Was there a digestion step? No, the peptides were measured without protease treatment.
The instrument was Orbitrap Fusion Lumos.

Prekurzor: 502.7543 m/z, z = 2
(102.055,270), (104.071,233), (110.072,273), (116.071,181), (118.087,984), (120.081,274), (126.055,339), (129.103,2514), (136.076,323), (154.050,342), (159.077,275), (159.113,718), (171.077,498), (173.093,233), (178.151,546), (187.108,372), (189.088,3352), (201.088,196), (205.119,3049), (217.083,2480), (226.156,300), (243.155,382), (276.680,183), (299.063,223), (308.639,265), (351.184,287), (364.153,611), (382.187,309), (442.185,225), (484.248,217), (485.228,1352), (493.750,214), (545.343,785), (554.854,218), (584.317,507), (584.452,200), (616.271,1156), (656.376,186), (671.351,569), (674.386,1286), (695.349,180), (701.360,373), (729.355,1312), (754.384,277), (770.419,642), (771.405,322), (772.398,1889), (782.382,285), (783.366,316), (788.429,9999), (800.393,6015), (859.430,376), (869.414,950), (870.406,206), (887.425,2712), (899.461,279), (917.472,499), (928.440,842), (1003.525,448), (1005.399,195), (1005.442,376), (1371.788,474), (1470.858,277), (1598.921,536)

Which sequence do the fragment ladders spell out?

In neutral form, the 2+ precursor at m/z 502.7543 has a mass of 1003.494 Da.

y series (read from the C-terminus; start 19.018, water plus a proton):
y1 118.087: +99.069 = V
y2 205.119: +87.032 = S
y? 545.343: +340.224 = a stretch of undetermined residues
y? 674.386: +129.043 = E
y? 788.429: +114.043 = N
y? 917.472: +129.043 = E
The whole peptide (MH+) lies 87.03 above the last y ion, matching S

b series, N-terminal end first, starting from the mass of a proton (1.007):
b2 217.083: +216.076 = a gap that could be C + L/I, or D + T, or E + S
b? 616.271: +399.188 = a stretch of undetermined residues
b? 729.355: +113.084 = L/I
b? 800.393: +71.038 = A
b? 887.425: +87.032 = S
From the end of the b ladder to the whole peptide (MH+, less water): 99.07 = V

From b 616.271, y 545.343 and the neutral mass: 156.11 = R

So the match is SENERLASV, and its mass works out to 1003.493 Da. Note that the steps do not separate L from I.

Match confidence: very strong, 99%
Fragment matches:
102.06,immonium E
118.09,y1
159.08,internal-AS
187.11,y2-H2O
189.09,a2
205.12,y2
217.08,b2
308.64,b5 2+
493.75,precursor-H2O 2+
545.34,y5
616.27,b5
656.38,y6-H2O
674.39,y6
701.36,a6
729.36,b6
770.42,y7-H2O
771.41,y7-NH3
772.40,a7
782.38,b7-H2O
783.37,b7-NH3
788.43,y7
800.39,b7
859.43,a8
869.41,b8-H2O
870.41,b8-NH3
887.43,b8
899.46,y8-H2O
917.47,y8